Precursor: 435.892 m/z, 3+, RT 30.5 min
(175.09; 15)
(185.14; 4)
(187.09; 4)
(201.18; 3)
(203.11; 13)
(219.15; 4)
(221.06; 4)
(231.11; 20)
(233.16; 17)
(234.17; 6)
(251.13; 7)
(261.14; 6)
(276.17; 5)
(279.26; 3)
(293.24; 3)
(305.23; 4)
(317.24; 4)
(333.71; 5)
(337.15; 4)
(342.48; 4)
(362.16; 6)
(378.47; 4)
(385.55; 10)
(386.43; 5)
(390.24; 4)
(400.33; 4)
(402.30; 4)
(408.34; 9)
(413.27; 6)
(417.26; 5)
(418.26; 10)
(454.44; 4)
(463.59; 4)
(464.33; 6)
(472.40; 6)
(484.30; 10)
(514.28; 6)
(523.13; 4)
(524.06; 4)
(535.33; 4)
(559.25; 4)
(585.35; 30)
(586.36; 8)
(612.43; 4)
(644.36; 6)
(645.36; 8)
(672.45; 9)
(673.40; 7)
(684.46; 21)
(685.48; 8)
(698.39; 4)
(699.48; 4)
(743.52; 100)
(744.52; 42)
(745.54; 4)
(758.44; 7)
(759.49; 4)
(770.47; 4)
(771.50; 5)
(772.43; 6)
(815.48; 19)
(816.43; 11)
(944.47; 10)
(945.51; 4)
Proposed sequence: LFTEMVTAHTR (99%)
Modifications: none
Elemental formula: C57H92N16O17S
Calculated mass: 1304.6547 Da
Share of listed intensity explained: 33%
Bonds covered: 9 of 10
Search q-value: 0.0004
Residues the ladder does not order: L1-F2
Ion assignments:
(175.09; 15) <y1>
(185.14; 4) <n/a>
(187.09; 4) <n/a>
(201.18; 3) <n/a>
(203.11; 13) <n/a>
(219.15; 4) <n/a>
(221.06; 4) <n/a>
(231.11; 20) <n/a>
(233.16; 17) <a2>
(234.17; 6) <n/a>
(251.13; 7) <n/a>
(261.14; 6) <b2>
(276.17; 5) <y2>
(279.26; 3) <n/a>
(293.24; 3) <y5²⁺>
(305.23; 4) <n/a>
(317.24; 4) <n/a>
(333.71; 5) <n/a>
(337.15; 4) <n/a>
(342.48; 4) <n/a>
(362.16; 6) <b3>
(378.47; 4) <n/a>
(385.55; 10) <n/a>
(386.43; 5) <n/a>
(390.24; 4) <n/a>
(400.33; 4) <n/a>
(402.30; 4) <n/a>
(408.34; 9) <y7²⁺>
(413.27; 6) <y3>
(417.26; 5) <n/a>
(418.26; 10) <n/a>
(454.44; 4) <n/a>
(463.59; 4) <n/a>
(464.33; 6) <n/a>
(472.40; 6) <n/a>
(484.30; 10) <y4>
(514.28; 6) <n/a>
(523.13; 4) <n/a>
(524.06; 4) <n/a>
(535.33; 4) <n/a>
(559.25; 4) <n/a>
(585.35; 30) <y5>
(586.36; 8) <y5 M+1>
(612.43; 4) <n/a>
(644.36; 6) <n/a>
(645.36; 8) <n/a>
(672.45; 9) <n/a>
(673.40; 7) <n/a>
(684.46; 21) <y6>
(685.48; 8) <y6 M+1>
(698.39; 4) <n/a>
(699.48; 4) <n/a>
(743.52; 100) <n/a>
(744.52; 42) <n/a>
(745.54; 4) <n/a>
(758.44; 7) <n/a>
(759.49; 4) <n/a>
(770.47; 4) <n/a>
(771.50; 5) <n/a>
(772.43; 6) <n/a>
(815.48; 19) <y7>
(816.43; 11) <y7 M+1>
(944.47; 10) <y8>
(945.51; 4) <y8 M+1>

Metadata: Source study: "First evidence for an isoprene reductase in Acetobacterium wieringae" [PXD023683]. Sample conditions: organism: enrichment culture (Acetobacterium wieringae and Comamonas sp.); material: cells; medium: H2/bicarbonate minimal medium; treatment: no isoprene; time: 10 days. Digestion of the proteins employed trypsin. Instrument: Orbitrap Fusion Lumos; fragmentation: HCD. Expect fragment mass errors of up to 0.5 m/z.